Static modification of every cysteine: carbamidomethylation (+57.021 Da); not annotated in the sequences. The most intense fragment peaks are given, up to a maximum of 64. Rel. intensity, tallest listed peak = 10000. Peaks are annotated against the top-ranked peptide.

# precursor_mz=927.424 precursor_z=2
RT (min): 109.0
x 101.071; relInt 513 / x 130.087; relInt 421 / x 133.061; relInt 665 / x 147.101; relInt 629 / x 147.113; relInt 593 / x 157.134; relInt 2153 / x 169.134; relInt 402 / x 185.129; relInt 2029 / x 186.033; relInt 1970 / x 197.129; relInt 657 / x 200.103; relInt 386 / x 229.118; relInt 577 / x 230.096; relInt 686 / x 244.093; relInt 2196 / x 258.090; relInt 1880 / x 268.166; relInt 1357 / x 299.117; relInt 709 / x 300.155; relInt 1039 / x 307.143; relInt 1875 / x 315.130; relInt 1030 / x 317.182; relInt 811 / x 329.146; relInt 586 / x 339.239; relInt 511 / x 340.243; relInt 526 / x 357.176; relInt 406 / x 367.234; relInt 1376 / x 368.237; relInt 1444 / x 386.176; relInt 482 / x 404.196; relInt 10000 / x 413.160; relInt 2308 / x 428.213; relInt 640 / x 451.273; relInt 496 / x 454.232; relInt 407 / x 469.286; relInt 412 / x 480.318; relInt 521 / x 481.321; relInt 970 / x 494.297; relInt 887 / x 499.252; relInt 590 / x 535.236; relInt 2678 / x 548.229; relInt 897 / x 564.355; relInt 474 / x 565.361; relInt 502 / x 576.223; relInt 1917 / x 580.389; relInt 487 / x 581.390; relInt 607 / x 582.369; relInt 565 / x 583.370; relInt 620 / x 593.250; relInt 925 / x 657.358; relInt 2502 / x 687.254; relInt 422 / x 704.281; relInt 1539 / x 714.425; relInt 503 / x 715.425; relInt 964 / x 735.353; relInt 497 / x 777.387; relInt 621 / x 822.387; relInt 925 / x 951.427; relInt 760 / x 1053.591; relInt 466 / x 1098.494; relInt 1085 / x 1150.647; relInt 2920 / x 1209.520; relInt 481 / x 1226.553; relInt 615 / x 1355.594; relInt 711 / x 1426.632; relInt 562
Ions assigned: 147.11 [y1 +K] | 307.14 [y2 +C] | 404.20 [y3 +P] | 535.24 [y4 +M] | 735.35 [y6 +SI] | 822.39 [y7 +S] | 951.43 [y8 +E] | 1098.49 [y9 +F] | 1226.55 [y10 +Q] | 1355.59 [y11 +E] | 1426.63 [y12 +A] | 185.13 [b2 +AL] | 300.16 [b3 +D] | 428.21 [b4 +Q] | 499.25 [b5 +A] | 130.09 [y1-NH3] | 1209.52 [y10-NH3] | 157.13 [a2] | 315.13 [DQA internal] | 329.15 [QAE internal] | 357.18 [LDQ internal] | 101.07 [Imm-Q]
Likeliest peptide: ALDQAEQFESSIMPCK (0.99)
Modifications: only the fixed ones; Chemical formula: C78H124N20O28S2; Theoretical neutral mass: 1852.8335 Da; Share of listed intensity explained: 43%; Stretches of unproven order: A1-L2, S11-I12

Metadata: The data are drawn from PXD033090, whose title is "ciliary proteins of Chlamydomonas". The sample was sourced from Chlamydomonas reinhardtii. Sample conditions: strain: 21gr (CC-1690, mt+); genotype: wild type; material: cilia. The peptides come from proteins digested with trypsin. MS2 spectra: HCD, acquired on Q Exactive HF.